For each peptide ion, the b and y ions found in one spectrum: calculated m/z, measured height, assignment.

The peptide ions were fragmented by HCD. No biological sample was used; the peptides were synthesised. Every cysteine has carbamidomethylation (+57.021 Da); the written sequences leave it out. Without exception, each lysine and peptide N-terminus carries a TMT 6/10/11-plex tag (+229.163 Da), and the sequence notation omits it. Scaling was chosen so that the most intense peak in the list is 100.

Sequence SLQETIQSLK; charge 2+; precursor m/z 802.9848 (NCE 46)
317.202 100 b1+
376.276 39 y1+
430.286 47 b2+
489.360 14 y2+
558.345 49 b3+
576.392 20 y3+
687.387 52 b4+
704.450 10 y4+
788.435 30 b5+
817.534 3 y5+
901.519 7 b6+
1029.578 5 b7+

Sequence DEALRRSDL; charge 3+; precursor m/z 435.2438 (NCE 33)
132.102 19 y1+
247.129 7 y2+
345.197 96 b1+
407.735 11 b5++
415.746 70 y7++
474.240 100 b2+
480.267 70 y8++
485.785 4 b6++
490.262 11 y4+
545.277 56 b3+
658.361 4 b4+

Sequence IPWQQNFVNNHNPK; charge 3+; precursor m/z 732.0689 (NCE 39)
343.254 52 b1+
362.719 4 y4++
376.276 41 y1+
440.307 4 b2+
473.328 100 y2+
587.371 20 y3+
626.386 15 b3+
724.430 5 y4+
754.445 16 b4+
804.418 3 b11++
838.473 2 y5+
882.503 6 b5+
952.516 4 y6+
996.546 6 b6+
1051.585 3 y7+
1143.615 3 b7+

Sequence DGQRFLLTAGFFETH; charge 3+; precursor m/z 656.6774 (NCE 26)
156.077 100 y1+
257.124 44 y2+
343.693 5 b4++
345.197 4 b1+
386.167 5 y3+
417.227 1 b5++
473.769 1 b6++
530.311 3 b7++
533.235 3 y4+
580.835 4 b8++
616.353 4 b9++
644.864 8 b10++
718.398 21 b11++
737.325 2 y6+
791.933 15 b12++
808.362 1 y7+
812.418 2 y14++
856.454 69 b13++
906.978 65 b14++
909.410 2 y8+